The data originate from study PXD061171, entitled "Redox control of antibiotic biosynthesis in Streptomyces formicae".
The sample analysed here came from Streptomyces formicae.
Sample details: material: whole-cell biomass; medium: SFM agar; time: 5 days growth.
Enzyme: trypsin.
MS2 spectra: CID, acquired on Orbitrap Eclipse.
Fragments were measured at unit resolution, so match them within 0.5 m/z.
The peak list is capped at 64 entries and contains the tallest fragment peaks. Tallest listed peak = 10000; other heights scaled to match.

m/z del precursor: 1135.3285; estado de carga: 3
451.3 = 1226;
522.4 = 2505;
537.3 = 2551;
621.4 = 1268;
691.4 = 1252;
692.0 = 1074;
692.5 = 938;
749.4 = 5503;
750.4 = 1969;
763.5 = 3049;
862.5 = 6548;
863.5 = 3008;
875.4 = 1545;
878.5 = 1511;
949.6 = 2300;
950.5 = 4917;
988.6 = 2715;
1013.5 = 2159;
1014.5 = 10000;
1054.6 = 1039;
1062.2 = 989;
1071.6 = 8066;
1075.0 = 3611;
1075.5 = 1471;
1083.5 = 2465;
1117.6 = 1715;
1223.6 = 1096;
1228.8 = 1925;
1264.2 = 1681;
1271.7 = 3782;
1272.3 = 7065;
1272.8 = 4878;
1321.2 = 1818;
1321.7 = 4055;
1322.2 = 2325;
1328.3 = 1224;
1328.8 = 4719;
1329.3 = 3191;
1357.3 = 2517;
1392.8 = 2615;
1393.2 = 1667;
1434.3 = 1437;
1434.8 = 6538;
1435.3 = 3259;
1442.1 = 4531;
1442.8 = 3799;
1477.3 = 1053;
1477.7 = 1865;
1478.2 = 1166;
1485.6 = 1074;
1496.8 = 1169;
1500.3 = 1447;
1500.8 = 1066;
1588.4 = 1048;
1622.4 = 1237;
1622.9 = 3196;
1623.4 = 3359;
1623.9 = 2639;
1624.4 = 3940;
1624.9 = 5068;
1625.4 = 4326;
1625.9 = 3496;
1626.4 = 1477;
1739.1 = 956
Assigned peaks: 451.3 [y1 +K(tmtpro)] | 522.4 [y2 +A] | 621.4 [y3 +V] | 763.5 [y5 +AA] | 878.5 [y6 +D] | 949.6 [y7 +A] | 691.4 [y8 2+ +K(tmtpro)] | 1496.8 [y9 +D] | 1739.1 [y11 +EL] | 1223.6 [y18 2+] | 1271.7 [y19 2+ +P] | 1328.8 [y20 2+ +L] | 1434.8 [y22 2+ +PD] | 1500.3 [y23 2+ +M] | 537.3 [b2 +(tmtpro)-TM] | 749.4 [b4 +PD] | 862.5 [b5 +L] | 1264.2 [b18 2+] | 1321.7 [b19 2+ +D] | 1392.8 [b21 2+ +AA] | 1442.1 [b22 2+ +V] | 1477.7 [b23 2+ +A] | 750.4 [b4 13C] | 863.5 [b5 13C]
Putative peptide: (tmtpro)-TMPDLPPQIGVLVELDK(tmtpro)ADAAVAK(tmtpro)
ID confidence: 99%
Mods: a TMTpro tag on the N-terminus, a TMTpro tag on K17 and a TMTpro tag on K24
Theoretical neutral mass: 3402.9618 Da
Matched intensity: 37%
Bond coverage: 14 of 23
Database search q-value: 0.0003
Source protein: Elongation factor Ts (tsf, A0A291QGI1)
Protein positions: 159-182
Protein's organism: Streptomyces formicae
Stretches of unproven order: P3-D4, P7-V13, E14-L15